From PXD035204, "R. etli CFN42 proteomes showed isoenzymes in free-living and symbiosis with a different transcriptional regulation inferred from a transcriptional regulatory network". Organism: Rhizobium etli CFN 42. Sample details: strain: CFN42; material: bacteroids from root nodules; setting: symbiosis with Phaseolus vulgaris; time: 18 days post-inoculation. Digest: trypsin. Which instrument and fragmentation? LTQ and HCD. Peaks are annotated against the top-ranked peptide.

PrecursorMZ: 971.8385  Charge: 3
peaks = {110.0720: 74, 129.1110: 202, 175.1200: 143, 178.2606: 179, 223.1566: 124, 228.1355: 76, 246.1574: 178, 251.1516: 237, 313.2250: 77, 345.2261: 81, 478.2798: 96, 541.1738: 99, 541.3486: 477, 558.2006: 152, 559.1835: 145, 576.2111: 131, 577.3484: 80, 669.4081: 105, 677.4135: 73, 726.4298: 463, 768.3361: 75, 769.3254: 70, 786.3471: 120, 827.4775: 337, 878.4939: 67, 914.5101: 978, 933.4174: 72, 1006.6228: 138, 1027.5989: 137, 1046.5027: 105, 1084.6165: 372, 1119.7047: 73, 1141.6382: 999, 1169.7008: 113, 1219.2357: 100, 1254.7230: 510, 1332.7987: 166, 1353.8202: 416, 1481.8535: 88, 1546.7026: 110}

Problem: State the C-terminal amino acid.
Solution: It is arginine (R).

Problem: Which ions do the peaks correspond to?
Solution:
- y12, 1141.6382
- y9, 914.5101
- y13, 1254.7230
- y5, 541.3486
- y7, 726.4298
- y11, 1084.6165
- y8, 827.4775
- y2, 246.1574
- b6-H2O, 558.2006
- b6-NH3, 559.1835
- y1, 175.1200
- y10, 1027.5989
- b6, 576.2111
- b8, 786.3471
- b16, 1546.7026
- b10, 1046.5027
- y6, 669.4081
- y16, 1481.8535
- y3, 345.2261
- int(GGI), 228.1355
- b8-H2O, 768.3361
- b9, 933.4174
- b8-NH3, 769.3254

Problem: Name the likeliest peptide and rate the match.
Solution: MGNDGTPIFLSNNAGGILGGISTGQPVVAR - confident, 99%

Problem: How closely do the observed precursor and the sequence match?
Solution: The error is +4.2 ppm, given a calculated m/z of 971.8344.

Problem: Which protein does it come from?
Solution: Chorismate synthase (aroC, Q2KBP0), residues 270 to 299.